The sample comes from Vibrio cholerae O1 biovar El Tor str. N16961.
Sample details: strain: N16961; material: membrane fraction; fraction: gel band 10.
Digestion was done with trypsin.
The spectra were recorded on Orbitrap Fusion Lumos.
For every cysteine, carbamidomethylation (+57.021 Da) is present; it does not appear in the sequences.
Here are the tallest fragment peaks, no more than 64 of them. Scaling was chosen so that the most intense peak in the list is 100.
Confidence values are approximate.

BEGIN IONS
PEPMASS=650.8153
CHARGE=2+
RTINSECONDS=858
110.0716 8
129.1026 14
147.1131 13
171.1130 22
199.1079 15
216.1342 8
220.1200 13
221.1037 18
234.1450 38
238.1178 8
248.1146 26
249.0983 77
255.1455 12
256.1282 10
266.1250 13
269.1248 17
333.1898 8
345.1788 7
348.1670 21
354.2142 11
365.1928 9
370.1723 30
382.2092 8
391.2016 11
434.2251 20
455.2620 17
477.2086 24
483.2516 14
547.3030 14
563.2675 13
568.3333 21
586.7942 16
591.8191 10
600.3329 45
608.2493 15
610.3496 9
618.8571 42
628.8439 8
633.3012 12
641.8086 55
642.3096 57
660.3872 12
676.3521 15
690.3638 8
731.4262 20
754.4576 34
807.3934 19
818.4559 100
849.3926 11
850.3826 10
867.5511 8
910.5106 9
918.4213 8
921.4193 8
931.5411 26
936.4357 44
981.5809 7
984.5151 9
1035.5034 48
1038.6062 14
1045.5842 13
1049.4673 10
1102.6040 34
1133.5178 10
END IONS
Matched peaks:
ion	m/z
y1 +K	147.1131
y2 +S	234.1450
y4 +AE	434.2251
y5 +E	563.2675
y6 +L	676.3521
y7 +M	807.3934
y8 +E	936.4357
y9 +V	1035.5034
b2 +QH	266.1250
b3 +V	365.1928
y1-H2O	129.1026
y2-H2O	216.1342
y3-H2O	345.1788
y8-H2O	918.4213
b2-H2O	248.1146
b2-NH3	249.0983
b3-NH3	348.1670
b4-NH3	477.2086
b5-NH3	608.2493
b7-H2O	849.3926
b7-NH3	850.3826
b8-NH3	921.4193
b9-H2O	1049.4673
precursor-H2O++	641.8086
imm. H	110.0716
precursor-H2O++ isotope	642.3096
Rank 1: QHVEMLEAESK, almost certain, 99%
Mods: none; Calculated monoisotopic mass: 1299.6129 Da; Precursor error: +2.4 ppm; Matched intensity: 46%; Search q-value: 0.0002; Protein: P-type Zn(2+) transporter (VC_1033, Q9KT72); Residues: 561-571; Measured neutral mass: 1299.616 Da; Residues whose order the peaks leave open: Q1-H2, A8-E9
Likely interfering peptide: TPGNISAIRPM[Oxidation]K [z=2] - b2 199.1079, b3 256.1282, b4 370.1723, y3 391.2016, y4 547.3030, y5 660.3872, y6 731.4262, y7 818.4559, b9 910.5106, y8 931.5411, y9 1045.5842, y10 1102.6040